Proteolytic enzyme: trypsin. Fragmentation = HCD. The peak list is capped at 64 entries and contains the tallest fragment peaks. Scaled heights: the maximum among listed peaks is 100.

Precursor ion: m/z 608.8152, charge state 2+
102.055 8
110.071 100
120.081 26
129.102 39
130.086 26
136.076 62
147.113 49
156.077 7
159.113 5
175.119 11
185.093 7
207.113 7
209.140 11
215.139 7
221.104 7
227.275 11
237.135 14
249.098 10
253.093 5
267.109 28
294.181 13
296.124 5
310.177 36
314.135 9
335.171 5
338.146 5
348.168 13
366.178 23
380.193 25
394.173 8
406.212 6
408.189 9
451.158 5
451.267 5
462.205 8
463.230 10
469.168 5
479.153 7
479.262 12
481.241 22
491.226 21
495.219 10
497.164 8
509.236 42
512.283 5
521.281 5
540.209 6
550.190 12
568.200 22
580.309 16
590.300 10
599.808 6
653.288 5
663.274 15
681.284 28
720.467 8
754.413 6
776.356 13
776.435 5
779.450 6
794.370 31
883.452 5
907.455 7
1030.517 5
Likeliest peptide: EDDHAILIYK
How sure: 99%
Competing matches: -
Calculated mass: 1215.6136 Da; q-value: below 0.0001; Order not fixed by the main ion series: E1-H4
Annotation:
102.055,a1+
110.071,immonium H
129.102,y1-H2O+
130.086,y1-NH3+
136.076,immonium Y
147.113,y1+
253.093,int DH
310.177,y2+
469.168,a4+
479.153,b4-H2O+
497.164,b4+
540.209,a5+
550.190,b5-H2O+
568.200,b5+
599.808,prec-H2O++
653.288,a6+
663.274,b6-H2O+
681.284,b6+
720.467,y6+
776.356,b7-H2O+
794.370,b7+
907.455,b8+